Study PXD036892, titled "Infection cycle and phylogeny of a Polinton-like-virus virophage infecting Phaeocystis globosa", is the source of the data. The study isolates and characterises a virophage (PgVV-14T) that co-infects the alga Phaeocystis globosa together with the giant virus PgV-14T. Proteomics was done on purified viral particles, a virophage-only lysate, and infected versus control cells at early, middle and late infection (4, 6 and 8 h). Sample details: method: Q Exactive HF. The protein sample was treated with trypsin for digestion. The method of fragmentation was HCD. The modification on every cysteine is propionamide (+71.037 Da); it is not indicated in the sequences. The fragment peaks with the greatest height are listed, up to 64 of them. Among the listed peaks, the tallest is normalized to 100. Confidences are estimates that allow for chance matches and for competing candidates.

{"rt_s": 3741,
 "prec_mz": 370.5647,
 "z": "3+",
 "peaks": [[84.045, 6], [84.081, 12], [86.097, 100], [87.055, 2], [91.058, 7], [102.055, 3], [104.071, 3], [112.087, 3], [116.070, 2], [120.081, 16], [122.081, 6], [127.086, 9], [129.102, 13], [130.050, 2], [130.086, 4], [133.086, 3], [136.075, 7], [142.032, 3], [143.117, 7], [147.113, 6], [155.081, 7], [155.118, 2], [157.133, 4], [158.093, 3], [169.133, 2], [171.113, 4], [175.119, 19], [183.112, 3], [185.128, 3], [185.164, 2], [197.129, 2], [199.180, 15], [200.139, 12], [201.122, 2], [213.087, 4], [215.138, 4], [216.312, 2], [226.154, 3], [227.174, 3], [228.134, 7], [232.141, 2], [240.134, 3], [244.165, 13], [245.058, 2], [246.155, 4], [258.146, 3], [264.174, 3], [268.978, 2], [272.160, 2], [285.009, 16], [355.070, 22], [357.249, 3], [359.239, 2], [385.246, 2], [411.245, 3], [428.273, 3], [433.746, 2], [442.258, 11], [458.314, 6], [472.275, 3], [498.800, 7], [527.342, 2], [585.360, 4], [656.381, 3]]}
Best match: LLNIEVPRR (near certain)
Modified residues: none
Elemental formula: C49H88N16O13
Calculated monoisotopic mass: 1108.6717 Da
Bonds covered: 6 of 8
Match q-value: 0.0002
Order not fixed by the main ion series: N3-I4, P7-R8
Peak annotations:
- L/I immonium, 86.097
- y1, 175.119
- a2, 199.180
- y7++, 442.258
- y8++, 498.800
- E-H2O immonium, 84.045
- R-NH3 immonium, 112.087
- y5, 656.381
- E immonium, 102.055
- y3-NH3, 411.245
- y3, 428.273
- b2, 227.174
- y4++, 264.174
- y1-NH3, 158.093
- N immonium, 87.055
- y4, 527.342
- y7-NH3++, 433.746